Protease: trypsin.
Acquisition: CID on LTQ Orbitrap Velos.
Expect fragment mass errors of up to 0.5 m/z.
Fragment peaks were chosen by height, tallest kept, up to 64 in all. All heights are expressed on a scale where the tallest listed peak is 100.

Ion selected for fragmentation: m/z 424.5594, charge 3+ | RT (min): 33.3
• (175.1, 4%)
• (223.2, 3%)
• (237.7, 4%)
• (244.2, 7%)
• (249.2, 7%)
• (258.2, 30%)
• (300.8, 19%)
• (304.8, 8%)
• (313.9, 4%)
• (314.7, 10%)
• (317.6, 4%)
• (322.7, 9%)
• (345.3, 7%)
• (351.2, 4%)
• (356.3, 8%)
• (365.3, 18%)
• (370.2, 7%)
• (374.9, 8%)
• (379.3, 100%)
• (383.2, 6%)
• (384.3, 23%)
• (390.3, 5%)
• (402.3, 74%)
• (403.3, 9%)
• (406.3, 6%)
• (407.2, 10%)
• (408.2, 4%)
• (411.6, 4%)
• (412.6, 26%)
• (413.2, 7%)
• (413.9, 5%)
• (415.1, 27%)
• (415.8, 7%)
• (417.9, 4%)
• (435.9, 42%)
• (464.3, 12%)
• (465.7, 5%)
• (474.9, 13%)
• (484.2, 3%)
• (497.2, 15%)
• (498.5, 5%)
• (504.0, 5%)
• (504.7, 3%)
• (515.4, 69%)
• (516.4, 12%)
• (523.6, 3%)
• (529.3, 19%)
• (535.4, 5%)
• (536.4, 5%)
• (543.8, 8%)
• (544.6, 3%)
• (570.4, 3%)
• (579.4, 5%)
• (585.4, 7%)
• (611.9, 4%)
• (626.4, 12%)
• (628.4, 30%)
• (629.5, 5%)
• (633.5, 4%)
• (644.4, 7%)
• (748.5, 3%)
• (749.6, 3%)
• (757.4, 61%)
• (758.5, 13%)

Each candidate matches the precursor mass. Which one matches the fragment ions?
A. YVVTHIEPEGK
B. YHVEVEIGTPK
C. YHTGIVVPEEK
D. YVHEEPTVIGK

(B)

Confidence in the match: 99%
Identified fragments:
mz,ion
244.2,y2
258.2,y5++
314.7,b5++
322.7,y6++
345.3,y3
379.3,b6++
384.3,y4-H2O
402.3,y4
403.3,y4 isotope
435.9,b7++
464.3,b8++
515.4,y5
516.4,y5 isotope
529.3,b4
628.4,b5
629.5,b5 isotope
644.4,y6
757.4,b6
758.5,b6 isotope